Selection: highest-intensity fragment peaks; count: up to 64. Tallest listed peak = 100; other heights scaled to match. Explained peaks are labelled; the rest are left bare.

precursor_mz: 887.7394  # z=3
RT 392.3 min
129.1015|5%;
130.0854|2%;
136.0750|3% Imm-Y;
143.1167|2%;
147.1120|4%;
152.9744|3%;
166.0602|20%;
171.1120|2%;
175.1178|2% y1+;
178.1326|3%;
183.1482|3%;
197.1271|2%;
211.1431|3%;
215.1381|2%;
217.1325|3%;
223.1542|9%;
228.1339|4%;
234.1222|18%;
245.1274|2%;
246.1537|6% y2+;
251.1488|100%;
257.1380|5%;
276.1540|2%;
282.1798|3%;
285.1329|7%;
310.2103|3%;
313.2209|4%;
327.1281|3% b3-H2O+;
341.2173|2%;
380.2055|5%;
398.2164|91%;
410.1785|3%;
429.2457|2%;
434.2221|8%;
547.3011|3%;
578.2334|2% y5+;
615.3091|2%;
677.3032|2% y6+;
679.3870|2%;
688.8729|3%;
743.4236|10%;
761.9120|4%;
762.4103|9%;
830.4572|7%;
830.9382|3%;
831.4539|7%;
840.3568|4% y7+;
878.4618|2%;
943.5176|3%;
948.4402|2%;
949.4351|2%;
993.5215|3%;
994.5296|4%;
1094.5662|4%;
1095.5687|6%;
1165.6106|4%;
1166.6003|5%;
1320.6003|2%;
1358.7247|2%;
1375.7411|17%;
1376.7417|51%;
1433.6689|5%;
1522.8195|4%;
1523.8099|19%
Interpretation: ENTEELWNVINDGGHIYVC[Carbamidomethyl]GDAR
Estimated confidence: 60%
Neutral mass: 2660.196 Da
Probable co-eluting peptide: IHFPLATYSPVISAEK (2+), giving y1+ 147.1120, b2+ 251.1488, y2+ 276.1540, b3+ 398.2164, y4+ 434.2221, y5+ 547.3011, b6+ 679.3870, y7+ 743.4236, y8+ 830.4572, y9+ 993.5215, y10+ 1094.5662, y13+ 1375.7411

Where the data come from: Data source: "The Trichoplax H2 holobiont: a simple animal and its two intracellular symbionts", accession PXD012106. The analysed material came from Trichoplax sp. H2. Conditions of this sample: material: whole animals. Enzyme used for proteolysis: trypsin. Instrument = Q Exactive; fragmentation = HCD.